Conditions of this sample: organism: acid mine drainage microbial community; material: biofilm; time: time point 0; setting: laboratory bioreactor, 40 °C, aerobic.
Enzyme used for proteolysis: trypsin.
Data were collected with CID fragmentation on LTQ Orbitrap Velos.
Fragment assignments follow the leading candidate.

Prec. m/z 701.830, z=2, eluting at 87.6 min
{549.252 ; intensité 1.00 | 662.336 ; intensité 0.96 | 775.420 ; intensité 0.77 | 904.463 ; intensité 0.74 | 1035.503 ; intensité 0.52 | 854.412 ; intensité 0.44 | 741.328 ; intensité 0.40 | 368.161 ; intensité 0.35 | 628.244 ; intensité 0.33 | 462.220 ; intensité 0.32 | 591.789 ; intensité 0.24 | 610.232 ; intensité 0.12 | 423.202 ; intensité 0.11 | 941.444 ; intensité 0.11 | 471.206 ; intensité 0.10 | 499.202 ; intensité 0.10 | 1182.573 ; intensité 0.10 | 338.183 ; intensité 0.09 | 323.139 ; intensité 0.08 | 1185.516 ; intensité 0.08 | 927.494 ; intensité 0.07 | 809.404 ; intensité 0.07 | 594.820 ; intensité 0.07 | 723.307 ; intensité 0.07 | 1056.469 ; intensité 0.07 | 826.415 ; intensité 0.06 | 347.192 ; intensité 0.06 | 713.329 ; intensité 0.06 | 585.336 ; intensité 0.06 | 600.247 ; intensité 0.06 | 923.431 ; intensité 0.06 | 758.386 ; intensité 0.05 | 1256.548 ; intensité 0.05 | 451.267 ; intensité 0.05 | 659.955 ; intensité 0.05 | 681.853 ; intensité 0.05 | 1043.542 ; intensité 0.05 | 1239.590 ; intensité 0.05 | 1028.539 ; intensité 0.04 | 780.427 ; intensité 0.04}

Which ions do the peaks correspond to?
347.192 y3, 462.220 y4, 549.252 y5, 662.336 y6, 775.420 y7, 904.463 y8, 1035.503 y9, 1182.573 y10, 591.789 y10++, 1239.590 y11, 368.161 b3, 499.202 b4, 628.244 b5, 741.328 b6, 854.412 b7, 941.444 b8, 1056.469 b9, 1185.516 b10, 1256.548 b11, 758.386 y7-NH3, 610.232 b5-H2O, 923.431 b8-H2O, 471.206 a4, 600.247 a5, 713.329 a6, 826.415 a7

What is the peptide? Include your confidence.
1) YGFMEIISDEAK - firm, 99%

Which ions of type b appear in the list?
b3, b4, b5, b6, b7, b8, b9, b10 and b11.